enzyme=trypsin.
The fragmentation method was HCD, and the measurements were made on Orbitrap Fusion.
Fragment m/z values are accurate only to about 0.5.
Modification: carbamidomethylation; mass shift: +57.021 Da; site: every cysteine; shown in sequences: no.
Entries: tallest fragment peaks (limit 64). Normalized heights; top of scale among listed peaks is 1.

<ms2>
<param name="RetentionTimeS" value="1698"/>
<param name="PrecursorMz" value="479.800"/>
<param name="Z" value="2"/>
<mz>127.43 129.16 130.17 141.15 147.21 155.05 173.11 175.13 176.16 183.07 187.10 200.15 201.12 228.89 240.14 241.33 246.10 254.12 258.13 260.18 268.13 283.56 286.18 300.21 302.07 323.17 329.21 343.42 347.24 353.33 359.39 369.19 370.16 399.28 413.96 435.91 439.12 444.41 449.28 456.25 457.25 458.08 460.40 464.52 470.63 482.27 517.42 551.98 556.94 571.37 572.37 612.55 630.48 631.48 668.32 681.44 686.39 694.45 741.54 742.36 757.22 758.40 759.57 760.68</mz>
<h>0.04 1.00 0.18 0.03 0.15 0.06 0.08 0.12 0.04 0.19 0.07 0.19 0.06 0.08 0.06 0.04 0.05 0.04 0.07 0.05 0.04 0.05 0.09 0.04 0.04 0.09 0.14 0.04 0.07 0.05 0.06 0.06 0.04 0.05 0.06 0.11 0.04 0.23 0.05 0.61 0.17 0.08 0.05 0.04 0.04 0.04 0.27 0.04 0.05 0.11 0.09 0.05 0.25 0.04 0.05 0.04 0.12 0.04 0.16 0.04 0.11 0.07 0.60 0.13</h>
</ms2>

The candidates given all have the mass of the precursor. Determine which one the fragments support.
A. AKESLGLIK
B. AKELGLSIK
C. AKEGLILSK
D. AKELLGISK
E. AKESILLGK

The answer is AKELGLSIK, option B. The b and y ions that match come to 7 for A, 11 for B, 9 for C, 9 for D and 6 for E.

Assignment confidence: 99%
Assigned peaks: y1-H2O = 129.16 | y1 = 147.21 | b2-NH3 = 183.07 | b2 = 200.15 | y2 = 260.18 | b3 = 329.21 | y3 = 347.24 | y8²⁺ = 444.41 | y4 = 460.40 | b5-NH3 = 482.27 | y5 = 517.42 | y6 = 630.48 | y6 iso1 = 631.48 | b7-H2O = 681.44 | y7-H2O = 741.54 | y7-H2O iso1 = 742.36 | y7 = 759.57 | y7 iso1 = 760.68